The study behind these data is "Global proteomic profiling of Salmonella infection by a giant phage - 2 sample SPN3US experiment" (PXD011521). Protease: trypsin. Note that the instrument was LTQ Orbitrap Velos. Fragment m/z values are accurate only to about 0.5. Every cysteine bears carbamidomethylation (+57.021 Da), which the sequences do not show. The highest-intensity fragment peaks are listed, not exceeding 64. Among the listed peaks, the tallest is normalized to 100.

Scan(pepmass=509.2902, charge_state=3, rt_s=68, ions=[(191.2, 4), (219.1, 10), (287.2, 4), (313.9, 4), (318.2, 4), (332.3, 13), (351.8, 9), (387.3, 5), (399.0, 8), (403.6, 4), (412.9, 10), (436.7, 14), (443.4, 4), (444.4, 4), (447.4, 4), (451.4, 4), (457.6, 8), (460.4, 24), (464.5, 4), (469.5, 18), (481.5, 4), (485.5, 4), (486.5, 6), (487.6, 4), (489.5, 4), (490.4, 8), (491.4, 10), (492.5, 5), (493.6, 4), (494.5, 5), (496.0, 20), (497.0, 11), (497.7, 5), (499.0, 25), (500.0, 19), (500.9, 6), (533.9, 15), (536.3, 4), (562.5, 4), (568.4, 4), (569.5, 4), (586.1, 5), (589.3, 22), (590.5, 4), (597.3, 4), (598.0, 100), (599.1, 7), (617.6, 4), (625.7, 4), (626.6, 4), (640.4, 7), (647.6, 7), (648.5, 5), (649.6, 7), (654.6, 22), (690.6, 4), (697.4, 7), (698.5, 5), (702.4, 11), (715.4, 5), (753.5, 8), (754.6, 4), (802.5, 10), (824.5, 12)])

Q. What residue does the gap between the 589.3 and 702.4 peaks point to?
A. They sit 113.1 apart, and that matches leucine or isoleucine (L/I) (residue mass 113.1).

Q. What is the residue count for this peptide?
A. The peptide has 14 residues.

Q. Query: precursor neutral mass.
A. 1524.849 Da. Working: subtract the proton mass 1.00728 from the m/z, then multiply by 3.

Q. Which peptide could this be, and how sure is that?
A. {"QILLGDIAIEGQQK": "99%"}

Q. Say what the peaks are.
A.
351.8: y(6)(2+)
387.3: y(7)(2+)
412.9: b(8)(2+)
460.4: y(4)
469.5: b(9)(2+)
533.9: b(10)(2+)
589.3: y(5)
590.5: y(5) isotope
640.4: b(6)
702.4: y(6)
753.5: b(7)
754.6: b(7) isotope
824.5: b(8)

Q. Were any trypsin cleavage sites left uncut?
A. No site was missed.

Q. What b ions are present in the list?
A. b6, b7, b8, b9 and b10.

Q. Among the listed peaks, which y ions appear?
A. y4, y5, y6 and y7.